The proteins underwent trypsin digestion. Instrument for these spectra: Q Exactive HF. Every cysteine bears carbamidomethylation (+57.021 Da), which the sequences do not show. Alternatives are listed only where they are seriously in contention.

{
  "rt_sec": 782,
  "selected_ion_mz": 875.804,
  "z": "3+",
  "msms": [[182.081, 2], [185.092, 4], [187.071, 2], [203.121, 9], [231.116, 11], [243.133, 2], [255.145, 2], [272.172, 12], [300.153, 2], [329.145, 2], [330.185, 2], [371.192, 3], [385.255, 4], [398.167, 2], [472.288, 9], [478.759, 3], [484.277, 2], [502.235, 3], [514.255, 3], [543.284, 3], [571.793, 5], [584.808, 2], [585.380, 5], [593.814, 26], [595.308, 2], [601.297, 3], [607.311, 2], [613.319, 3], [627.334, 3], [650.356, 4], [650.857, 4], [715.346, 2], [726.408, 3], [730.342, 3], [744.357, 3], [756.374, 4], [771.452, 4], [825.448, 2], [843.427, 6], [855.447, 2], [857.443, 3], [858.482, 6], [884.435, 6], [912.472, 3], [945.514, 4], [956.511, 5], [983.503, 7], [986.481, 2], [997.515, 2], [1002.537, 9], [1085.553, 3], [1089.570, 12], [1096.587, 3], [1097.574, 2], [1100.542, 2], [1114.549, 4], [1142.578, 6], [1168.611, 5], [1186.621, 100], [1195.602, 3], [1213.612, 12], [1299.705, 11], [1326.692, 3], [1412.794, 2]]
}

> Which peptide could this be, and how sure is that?
VMVDGVELLEGAILPSGSSWLSLPR
Estimated probability: 0.99

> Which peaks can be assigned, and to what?
185.092  int PS
187.071  int EG
203.121  a2+
231.116  b2+
243.133  int EL
255.145  y2-NH3+
272.172  y2+
300.153  int LEG
329.145  int PSGS
330.185  b3+
371.192  int VDGV
385.255  y3+
472.288  y4+
502.235  b5+
584.808  y11-H2O++
593.814  y11++
601.297  b6+
650.356  y12++
650.857  y12++ 13C
730.342  b7+
771.452  y6+
843.427  b8+
858.482  y7+
945.514  y8+
956.511  b9+
1002.537  y9+
1085.553  b10+
1089.570  y10+
1142.578  b11+
1168.611  y11-H2O+
1186.621  y11+
1195.602  b12-H2O+
1213.612  b12+
1299.705  y12+
1326.692  b13+
1412.794  y13+

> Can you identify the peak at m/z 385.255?
Assignment for m/z 385.255: y3+, i.e. the last 3 residues (LPR), charge 1+.